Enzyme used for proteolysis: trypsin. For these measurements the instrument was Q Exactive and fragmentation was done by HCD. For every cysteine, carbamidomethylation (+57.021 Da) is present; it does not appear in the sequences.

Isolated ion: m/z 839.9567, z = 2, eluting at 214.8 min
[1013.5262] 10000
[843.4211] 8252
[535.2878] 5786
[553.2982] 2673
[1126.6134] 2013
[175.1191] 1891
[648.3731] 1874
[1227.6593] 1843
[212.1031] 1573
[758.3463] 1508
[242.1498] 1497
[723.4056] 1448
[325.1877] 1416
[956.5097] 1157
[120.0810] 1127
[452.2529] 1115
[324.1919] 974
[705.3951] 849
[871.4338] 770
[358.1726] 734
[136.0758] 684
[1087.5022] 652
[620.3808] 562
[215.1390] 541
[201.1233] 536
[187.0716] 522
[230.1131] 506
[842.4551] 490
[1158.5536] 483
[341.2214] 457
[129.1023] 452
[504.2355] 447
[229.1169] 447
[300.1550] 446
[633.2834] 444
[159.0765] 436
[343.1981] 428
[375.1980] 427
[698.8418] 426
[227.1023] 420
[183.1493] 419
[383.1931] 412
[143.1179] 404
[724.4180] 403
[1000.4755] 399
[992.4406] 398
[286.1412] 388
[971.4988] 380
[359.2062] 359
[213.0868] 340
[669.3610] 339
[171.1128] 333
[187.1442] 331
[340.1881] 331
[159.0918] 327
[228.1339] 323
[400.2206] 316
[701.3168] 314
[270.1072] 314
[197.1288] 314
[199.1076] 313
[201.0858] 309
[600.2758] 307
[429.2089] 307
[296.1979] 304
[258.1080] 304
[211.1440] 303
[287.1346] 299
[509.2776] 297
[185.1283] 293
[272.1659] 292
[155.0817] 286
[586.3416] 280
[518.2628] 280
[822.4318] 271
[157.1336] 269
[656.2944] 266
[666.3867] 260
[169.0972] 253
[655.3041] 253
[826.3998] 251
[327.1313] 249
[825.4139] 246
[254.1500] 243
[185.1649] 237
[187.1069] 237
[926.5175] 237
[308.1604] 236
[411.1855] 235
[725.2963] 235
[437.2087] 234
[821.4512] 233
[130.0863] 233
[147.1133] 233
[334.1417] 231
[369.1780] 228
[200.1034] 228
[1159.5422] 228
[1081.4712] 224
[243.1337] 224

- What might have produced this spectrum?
  (-17.03)-QVLQTIGLPLEEAER, probability 99%

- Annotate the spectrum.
  143.1179 = internal IG-CO, 171.1128 = internal IG, 175.1191 = y1+, 183.1493 = internal LP-CO, 187.1442 = internal TI-CO, 197.1288 = internal TI-H2O, 201.0858 = internal EA, 211.1440 = internal LP, 212.1031 = internal QT-H2O, 215.1390 = internal TI, 230.1131 = internal QT, 242.1498 = internal LQ, 243.1337 = internal LE, 287.1346 = y2-NH3+, 296.1979 = a3+, 324.1919 = b3+, 325.1877 = internal LQT-H2O, 340.1881 = internal PLE, 341.2214 = internal VLQ, 343.1981 = internal LQT, 358.1726 = y3-NH3+, 375.1980 = y3+, 400.2206 = internal QTIG, 452.2529 = b4+, 504.2355 = y4+, 535.2878 = b5-H2O+, 553.2982 = b5+, 633.2834 = y5+, 648.3731 = b6-H2O+, 666.3867 = b6+, 669.3610 = y12-H2O++, 705.3951 = b7-H2O+, 723.4056 = b7+, 825.4139 = y7-H2O+, 826.3998 = y7-NH3+, 843.4211 = y7+, 956.5097 = y8+, 1013.5262 = y9+, 1126.6134 = y10+, 1227.6593 = y11+

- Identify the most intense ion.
  For m/z 1013.5262, the assignment is y9+: the last 9 residues (GLPLEEAER), charge 1+.

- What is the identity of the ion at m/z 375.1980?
  The signal at m/z 375.1980 is annotated y3+: the last 3 residues (AER), charge 1+.